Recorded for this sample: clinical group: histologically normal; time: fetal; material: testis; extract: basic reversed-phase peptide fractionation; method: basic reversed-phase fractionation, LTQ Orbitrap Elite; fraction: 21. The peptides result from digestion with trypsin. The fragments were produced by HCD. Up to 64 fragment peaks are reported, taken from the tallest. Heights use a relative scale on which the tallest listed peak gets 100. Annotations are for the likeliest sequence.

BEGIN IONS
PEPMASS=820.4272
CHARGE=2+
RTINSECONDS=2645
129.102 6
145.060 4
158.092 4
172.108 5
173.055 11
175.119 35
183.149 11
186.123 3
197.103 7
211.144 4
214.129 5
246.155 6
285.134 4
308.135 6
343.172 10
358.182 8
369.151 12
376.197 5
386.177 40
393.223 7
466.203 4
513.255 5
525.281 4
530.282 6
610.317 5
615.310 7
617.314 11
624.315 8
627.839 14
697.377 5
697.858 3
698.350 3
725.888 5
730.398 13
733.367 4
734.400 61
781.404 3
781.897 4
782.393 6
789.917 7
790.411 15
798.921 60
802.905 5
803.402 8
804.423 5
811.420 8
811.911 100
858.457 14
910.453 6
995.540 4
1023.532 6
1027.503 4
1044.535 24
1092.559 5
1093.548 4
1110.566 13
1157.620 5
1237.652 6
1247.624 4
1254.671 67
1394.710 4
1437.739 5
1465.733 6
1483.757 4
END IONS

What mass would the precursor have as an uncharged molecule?
The expression (m/z − 1.00728) × 2 evaluates to 1638.840 Da.

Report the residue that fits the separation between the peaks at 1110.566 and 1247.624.
Gap of 137.058 observed, consistent with residue mass 137.059 for histidine (H).

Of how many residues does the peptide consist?
Peptide length = 13 residues.

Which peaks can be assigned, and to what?
| m/z | ion |
|---|---|
| 175.119 | y_1 |
| 246.155 | y_2 |
| 393.223 | y_3 |
| 530.282 | y_4 |
| 617.314 | y_5 |
| 730.398 | y_6 |
| 858.457 | y_7 |
| 1044.535 | y_8 |
| 1157.620 | y_9 |
| 1254.671 | y_10 |
| 627.839 | y_10(2+) |
| 734.400 | y_12(2+) |
| 173.055 | b_1 |
| 386.177 | b_3 |
| 782.393 | b_6 |
| 910.453 | b_7 |
| 1023.532 | b_8 |
| 1110.566 | b_9 |
| 1247.624 | b_10 |
| 624.315 | b_10(2+) |
| 1465.733 | b_12 |
| 733.367 | b_12(2+) |
| 158.092 | y_1-NH3 |
| 376.197 | y_3-NH3 |
| 513.255 | y_4-NH3 |
| 1027.503 | y_8-NH3 |
| 1237.652 | y_10-NH3 |
| 697.377 | y_11-NH3(2+) |
| 725.888 | y_12-NH3(2+) |
| 369.151 | b_3-NH3 |
| 466.203 | b_4-NH3 |
| 1092.559 | b_9-H2O |
| 1093.548 | b_9-NH3 |
| 615.310 | b_10-H2O(2+) |
| 145.060 | a_1 |
| 358.182 | a_3 |
| 995.540 | a_8 |
| 1437.739 | a_12 |
| 811.420 | precursor-H2O(2+) |
| 811.911 | precursor-NH3(2+) |
| 183.149 | int. PI-CO |
| 211.144 | int. PI |
| 214.129 | int. GR |
| 285.134 | int. HF |
| 525.281 | int. PIWQ |

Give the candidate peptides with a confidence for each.
[+43.0058]-EGRPIWQLSHFAR
Conf.: high, 99%

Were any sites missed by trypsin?
None present.

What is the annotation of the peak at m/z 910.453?
The ion b_7 accounts for m/z 910.453: the first 7 residues (EGRPIWQ), charge 1+.

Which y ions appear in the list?
y1, y2, y3, y4, y5, y6, y7, y8, y9, y10 and y12.

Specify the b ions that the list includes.
b1, b3, b6, b7, b8, b9, b10 and b12.